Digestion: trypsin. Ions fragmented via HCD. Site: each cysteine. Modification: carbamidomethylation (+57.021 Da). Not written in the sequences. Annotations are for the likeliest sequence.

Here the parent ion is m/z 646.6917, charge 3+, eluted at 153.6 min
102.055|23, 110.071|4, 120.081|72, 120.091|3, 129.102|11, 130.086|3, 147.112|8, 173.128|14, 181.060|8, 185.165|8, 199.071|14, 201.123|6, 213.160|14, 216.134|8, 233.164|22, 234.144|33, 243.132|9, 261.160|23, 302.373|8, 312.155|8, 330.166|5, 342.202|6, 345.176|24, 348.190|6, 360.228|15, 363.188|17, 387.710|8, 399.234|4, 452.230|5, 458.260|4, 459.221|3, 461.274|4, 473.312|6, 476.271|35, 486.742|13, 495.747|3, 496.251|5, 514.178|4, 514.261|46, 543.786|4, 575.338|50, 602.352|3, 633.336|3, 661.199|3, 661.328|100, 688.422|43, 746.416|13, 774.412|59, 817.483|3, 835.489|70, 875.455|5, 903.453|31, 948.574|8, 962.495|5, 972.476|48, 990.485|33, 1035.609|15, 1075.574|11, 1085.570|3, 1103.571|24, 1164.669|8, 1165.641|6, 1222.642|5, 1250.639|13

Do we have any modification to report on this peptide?
None to report.

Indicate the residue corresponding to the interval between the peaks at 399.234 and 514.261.
Here the gap is 115.027, a match for aspartate (D) with its residue mass of 115.027.

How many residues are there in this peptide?
16 amino acid residues.

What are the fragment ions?
147.112: y1 +K, 234.144: y2 +S, 363.188: y3 +E, 476.271: y4 +L, 575.338: y5 +V, 688.422: y6 +I, 835.489: y7 +F, 948.574: y8 +L, 1035.609: y9 +S, 399.234: b3 +RIE, 514.261: b4 +D, 661.328: b5 +F, 774.412: b6 +I, 387.710: b6²⁺, 903.453: b7 +E, 452.230: b7²⁺, 990.485: b8 +S, 495.747: b8²⁺, 1103.571: b9 +L, 1250.639: b10 +F, 129.102: y1-H2O, 130.086: y1-NH3, 216.134: y2-H2O, 345.176: y3-H2O, 458.260: y4-H2O, 817.483: y7-H2O, 496.251: b4-H2O, 972.476: b8-H2O, 486.742: b8-H2O²⁺, 633.336: a5, 746.416: a6, 875.455: a7, 962.495: a8, 1075.574: a9, 1222.642: a10, 173.128: internal SL-CO, 185.165: internal IV-CO, 201.123: internal SL, 213.160: internal IV, 233.164: internal FI-CO, 243.132: internal IE, 261.160: internal FI, 312.155: internal IES-H2O, 330.166: internal IES, 342.202: internal VLE, 348.190: internal SLF, 360.228: internal FIV, 461.274: internal SLFI, 473.312: internal LFIV, 102.055: Imm-E, 120.081: Imm-F

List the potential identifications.
1) RIEDFIESLFIVLESK | secure, 99%